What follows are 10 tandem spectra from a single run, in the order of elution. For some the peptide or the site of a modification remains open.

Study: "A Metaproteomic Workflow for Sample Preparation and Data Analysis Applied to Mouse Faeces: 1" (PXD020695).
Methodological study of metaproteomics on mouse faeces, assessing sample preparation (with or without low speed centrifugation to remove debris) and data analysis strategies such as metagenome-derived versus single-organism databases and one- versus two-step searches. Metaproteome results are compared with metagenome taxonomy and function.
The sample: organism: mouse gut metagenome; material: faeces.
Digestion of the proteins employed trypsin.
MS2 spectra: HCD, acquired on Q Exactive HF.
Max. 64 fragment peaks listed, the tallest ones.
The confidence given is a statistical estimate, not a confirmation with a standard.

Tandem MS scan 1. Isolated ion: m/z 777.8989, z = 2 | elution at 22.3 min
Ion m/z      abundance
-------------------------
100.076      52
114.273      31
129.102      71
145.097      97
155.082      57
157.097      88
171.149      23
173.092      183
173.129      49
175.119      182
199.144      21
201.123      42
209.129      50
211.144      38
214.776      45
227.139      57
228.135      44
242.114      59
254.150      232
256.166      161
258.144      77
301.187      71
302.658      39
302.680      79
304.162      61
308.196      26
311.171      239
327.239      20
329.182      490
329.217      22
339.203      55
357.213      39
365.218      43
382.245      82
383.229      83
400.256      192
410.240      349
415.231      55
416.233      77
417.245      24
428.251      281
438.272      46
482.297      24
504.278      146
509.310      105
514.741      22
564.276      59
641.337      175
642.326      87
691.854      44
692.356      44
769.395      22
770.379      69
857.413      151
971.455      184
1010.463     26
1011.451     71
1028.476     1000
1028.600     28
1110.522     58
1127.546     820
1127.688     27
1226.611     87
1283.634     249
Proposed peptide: ATVGVVGNSEHSLER
Estimated confidence: 0.75
Peak labels: internal VG-CO at 129.10, a2 at 145.10, b2-H2O at 155.08, internal VG at 157.10, internal VV-CO at 171.15, b2 at 173.09, internal TV-CO at 173.13, y1 at 175.12, internal VV at 199.14, internal TV at 201.12, b3-H2O at 254.15, internal VGV at 256.17, internal TVG at 258.14, a4 at 301.19, y2 at 304.16, b4-H2O at 311.17, b4 at 329.18, internal TVGV at 357.21, a5 at 400.26, b5-H2O at 410.24, y3 at 417.25, b5 at 428.25, y4 at 504.28, b6-H2O at 509.31, y9++ at 514.74, y10++ at 564.28, y5 at 641.34, y12++ at 642.33, y13++ at 691.85, y13++ isotope at 692.36, y6 at 770.38, y7 at 857.41, y8 at 971.46, y9-H2O at 1010.46, y9-NH3 at 1011.45, y9 at 1028.48, y10-NH3 at 1110.52, y10 at 1127.55, y11 at 1226.61, y12 at 1283.63

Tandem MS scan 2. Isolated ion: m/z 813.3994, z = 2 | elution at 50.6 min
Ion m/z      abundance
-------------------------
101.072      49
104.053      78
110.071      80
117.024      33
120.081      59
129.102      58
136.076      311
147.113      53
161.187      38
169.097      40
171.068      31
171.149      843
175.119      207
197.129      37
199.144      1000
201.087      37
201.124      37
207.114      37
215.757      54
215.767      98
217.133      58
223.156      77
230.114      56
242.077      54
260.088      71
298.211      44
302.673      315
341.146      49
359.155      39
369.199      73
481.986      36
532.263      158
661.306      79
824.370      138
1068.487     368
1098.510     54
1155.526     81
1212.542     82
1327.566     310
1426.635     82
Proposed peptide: VVVN[Deamidated]GSPFYEYGHR via the M+1 peak
Estimated confidence: 0.90
Peak labels: H immonium at 110.07, F immonium at 120.08, Y immonium at 136.08, a2 at 171.15, y1 at 175.12, b2 at 199.14, internal N[Deamidated]GS-H2O at 242.08, internal N[Deamidated]GS at 260.09, b3 at 298.21, internal VN[Deamidated]GS at 359.16, y3 at 369.20, y4 at 532.26, y5 at 661.31, y6 at 824.37, y8 at 1068.49, y9 at 1155.53, y10 at 1212.54, y11 at 1327.57, y12 at 1426.64

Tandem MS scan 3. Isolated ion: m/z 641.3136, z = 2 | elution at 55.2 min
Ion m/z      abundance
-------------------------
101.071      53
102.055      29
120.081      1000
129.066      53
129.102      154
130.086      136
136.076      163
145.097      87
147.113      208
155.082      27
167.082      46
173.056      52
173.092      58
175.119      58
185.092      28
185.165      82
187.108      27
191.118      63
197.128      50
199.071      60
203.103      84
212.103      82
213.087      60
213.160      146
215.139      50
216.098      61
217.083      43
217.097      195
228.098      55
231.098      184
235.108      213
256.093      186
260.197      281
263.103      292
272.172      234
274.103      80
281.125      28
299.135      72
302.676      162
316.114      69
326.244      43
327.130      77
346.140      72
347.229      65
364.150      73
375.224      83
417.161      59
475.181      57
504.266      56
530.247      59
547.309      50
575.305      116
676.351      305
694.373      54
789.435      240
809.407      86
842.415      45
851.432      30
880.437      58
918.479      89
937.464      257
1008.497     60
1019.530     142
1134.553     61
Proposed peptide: no peptide assigned

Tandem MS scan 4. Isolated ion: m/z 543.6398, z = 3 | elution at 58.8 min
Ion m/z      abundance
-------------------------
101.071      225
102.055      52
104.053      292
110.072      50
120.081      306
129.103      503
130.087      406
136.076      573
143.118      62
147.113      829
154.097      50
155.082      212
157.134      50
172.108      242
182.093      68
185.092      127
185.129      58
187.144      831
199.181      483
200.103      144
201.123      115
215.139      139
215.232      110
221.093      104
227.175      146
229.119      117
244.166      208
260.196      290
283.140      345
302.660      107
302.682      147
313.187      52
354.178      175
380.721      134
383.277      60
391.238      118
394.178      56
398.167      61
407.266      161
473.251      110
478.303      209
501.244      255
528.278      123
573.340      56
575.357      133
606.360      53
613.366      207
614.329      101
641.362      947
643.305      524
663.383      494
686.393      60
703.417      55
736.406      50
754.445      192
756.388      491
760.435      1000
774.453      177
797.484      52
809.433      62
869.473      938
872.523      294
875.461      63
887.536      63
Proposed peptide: VIR[Methyl]EEIDPGQAFIK
Estimated confidence: 0.60
Other possibilities: VIRE[Methyl]EIDPGQAFIK (confidence 0.10); VIREE[Methyl]IDPGQAFIK (confidence 0.10)
Peak labels, taking the likeliest candidate: Q immonium at 101.07, E immonium at 102.06, F immonium at 120.08, y1-H2O at 129.10, y1-NH3 at 130.09, y1 at 147.11, internal PG at 155.08, internal QA-CO at 172.11, internal QA at 200.10, internal ID-CO at 201.12, internal ID at 229.12, y2 at 260.20, internal PGQ at 283.14, internal PGQA at 354.18, y7++ at 380.72, b3 at 383.28, internal DPGQ at 398.17, y3 at 407.27, y4 at 478.30, internal PGQAF at 501.24, y5 at 606.36, a5 at 613.37, internal PGQAFI at 614.33, b5 at 641.36, y6 at 663.38, b6 at 754.45, y7 at 760.44, b7 at 869.47, y8 at 875.46

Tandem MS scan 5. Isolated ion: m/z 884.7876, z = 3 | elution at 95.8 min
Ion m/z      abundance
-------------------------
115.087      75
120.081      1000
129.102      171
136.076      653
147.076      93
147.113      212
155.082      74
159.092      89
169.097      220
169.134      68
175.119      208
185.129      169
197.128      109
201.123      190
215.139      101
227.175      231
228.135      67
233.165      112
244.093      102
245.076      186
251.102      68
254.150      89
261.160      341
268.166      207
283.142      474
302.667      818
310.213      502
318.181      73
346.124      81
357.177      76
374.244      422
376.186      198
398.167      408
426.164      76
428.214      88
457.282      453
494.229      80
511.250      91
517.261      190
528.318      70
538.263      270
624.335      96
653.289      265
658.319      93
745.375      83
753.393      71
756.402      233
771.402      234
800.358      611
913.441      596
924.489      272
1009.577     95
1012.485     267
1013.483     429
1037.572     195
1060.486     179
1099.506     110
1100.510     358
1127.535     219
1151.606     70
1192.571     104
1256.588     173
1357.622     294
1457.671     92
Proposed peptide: ATRPGATTPALGTVTEDVIFDEYAR via the M+1 peak
Estimated confidence: 0.90
Peak labels: F immonium at 120.08, Y immonium at 136.08, b2-H2O at 155.08, y1 at 175.12, internal TED at 346.12, internal IFD at 376.19, internal PGATT at 428.21, y4 at 538.26, y5 at 653.29, b8 at 756.40, y6 at 800.36, y7 at 913.44, b10 at 924.49, a11 at 1009.58, b11 at 1037.57, y9 at 1127.54, y10 at 1256.59, y11 at 1357.62

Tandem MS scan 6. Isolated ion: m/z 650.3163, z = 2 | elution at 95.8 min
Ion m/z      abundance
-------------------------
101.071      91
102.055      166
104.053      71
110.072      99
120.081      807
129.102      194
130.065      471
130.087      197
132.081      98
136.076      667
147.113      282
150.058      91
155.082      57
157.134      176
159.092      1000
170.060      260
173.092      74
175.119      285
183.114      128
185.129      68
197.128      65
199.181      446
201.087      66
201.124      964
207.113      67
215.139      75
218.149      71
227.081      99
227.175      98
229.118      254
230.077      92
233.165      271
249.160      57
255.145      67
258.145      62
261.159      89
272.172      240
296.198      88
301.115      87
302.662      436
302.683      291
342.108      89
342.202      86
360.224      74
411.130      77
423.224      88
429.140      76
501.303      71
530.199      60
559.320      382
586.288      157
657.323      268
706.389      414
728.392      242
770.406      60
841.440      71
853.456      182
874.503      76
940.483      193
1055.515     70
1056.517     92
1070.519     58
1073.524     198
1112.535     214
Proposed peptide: DLNDAIAYFEK via the M+1 peak
Estimated confidence: 0.90
Other possibilities: DLN[Deamidated]DAIAYFEK (confidence 0.05)
Peak labels, taking the likeliest candidate: E immonium at 102.06, F immonium at 120.08, y1-H2O at 129.10, y1-NH3 at 130.09, Y immonium at 136.08, y1 at 147.11, a2 at 201.12, b2 at 229.12, y2-H2O at 258.15, internal NDA at 301.12, y3 at 423.22, y4 at 586.29, y5 at 657.32, y6 at 770.41, y7 at 841.44, y9 at 1070.52

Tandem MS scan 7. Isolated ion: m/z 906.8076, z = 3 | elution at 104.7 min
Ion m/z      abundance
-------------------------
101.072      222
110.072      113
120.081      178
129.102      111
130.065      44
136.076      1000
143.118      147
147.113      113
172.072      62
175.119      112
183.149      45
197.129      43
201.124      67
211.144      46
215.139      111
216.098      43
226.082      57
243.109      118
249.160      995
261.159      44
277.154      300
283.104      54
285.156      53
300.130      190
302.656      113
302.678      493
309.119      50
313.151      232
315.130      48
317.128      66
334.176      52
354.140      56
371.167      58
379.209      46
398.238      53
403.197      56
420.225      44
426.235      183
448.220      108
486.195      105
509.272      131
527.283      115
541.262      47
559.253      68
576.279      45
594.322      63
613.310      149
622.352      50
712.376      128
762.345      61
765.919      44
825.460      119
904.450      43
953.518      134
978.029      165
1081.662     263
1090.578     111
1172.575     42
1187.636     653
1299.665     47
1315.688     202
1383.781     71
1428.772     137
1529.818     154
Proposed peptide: YIGNQADPTNITIQPHQLVSFFGR via the M+2 peak
Estimated confidence: 0.99
Peak labels: Q immonium at 101.07, H immonium at 110.07, F immonium at 120.08, Y immonium at 136.08, internal GN at 172.07, y1 at 175.12, internal IT-H2O at 197.13, internal IT at 215.14, internal TN at 216.10, internal NQ at 243.11, a2 at 249.16, b2 at 277.15, internal IGN at 285.16, internal GNQ at 300.13, internal PTN at 313.15, internal QAD at 315.13, b3 at 334.18, internal GNQA at 371.17, y3 at 379.21, a4 at 420.23, internal PTNI at 426.24, b4 at 448.22, internal PTNIT at 527.28, b5-NH3 at 559.25, b5 at 576.28, y10++ at 594.32, y5 at 613.31, y6 at 712.38, b7 at 762.35, y7 at 825.46, y8 at 953.52, y17++ at 978.03, y9 at 1090.58, y10 at 1187.64, y11 at 1315.69, y12 at 1428.77, y13 at 1529.82

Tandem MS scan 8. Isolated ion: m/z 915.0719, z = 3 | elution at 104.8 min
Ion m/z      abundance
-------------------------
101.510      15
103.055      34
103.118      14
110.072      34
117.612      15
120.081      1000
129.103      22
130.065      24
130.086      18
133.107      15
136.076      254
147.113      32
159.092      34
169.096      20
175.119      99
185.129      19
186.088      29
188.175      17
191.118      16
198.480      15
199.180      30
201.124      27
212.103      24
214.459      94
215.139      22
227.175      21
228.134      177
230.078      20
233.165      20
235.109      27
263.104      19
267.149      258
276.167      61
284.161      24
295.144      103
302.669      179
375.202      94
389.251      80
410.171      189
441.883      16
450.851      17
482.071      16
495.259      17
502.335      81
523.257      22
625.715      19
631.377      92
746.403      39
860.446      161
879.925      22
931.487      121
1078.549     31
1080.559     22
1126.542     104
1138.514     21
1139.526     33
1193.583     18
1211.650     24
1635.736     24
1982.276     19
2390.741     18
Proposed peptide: no reliable match

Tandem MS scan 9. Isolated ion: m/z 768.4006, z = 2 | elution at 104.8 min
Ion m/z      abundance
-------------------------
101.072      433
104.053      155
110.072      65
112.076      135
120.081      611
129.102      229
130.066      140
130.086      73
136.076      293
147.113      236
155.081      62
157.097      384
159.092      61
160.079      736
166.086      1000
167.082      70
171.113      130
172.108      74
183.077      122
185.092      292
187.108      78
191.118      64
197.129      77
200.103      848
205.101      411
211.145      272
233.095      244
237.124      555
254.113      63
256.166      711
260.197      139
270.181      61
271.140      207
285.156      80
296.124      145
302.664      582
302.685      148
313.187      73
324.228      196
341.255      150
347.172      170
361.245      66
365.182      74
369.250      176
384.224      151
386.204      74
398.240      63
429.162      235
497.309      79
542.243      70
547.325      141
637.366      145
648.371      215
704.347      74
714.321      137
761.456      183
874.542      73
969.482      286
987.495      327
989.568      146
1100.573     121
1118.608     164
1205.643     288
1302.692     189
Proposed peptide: MTPSEDLLTWTLK via the M+1 peak
Estimated confidence: 0.99
Peak labels: M immonium at 104.05, y1-H2O at 129.10, y1-NH3 at 130.09, y1 at 147.11, W immonium at 159.09, a2 at 205.10, b2 at 233.10, y2 at 260.20, y3 at 361.25, y4 at 547.33, y5 at 648.37, y6 at 761.46, y7 at 874.54, y8 at 989.57, y9 at 1118.61, y10 at 1205.64, y11 at 1302.69

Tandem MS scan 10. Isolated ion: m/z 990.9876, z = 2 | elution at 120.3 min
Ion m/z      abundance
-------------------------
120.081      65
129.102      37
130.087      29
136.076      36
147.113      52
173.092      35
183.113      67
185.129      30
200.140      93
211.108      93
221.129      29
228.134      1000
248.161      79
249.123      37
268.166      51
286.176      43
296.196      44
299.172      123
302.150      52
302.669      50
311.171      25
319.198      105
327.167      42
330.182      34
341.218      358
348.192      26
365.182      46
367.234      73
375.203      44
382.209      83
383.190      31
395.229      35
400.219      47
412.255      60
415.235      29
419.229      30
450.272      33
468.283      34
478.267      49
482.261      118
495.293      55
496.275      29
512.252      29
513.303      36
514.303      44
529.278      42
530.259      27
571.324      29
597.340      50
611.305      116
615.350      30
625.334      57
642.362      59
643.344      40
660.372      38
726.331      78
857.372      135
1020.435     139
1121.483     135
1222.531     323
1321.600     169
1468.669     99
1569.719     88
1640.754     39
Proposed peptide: not identified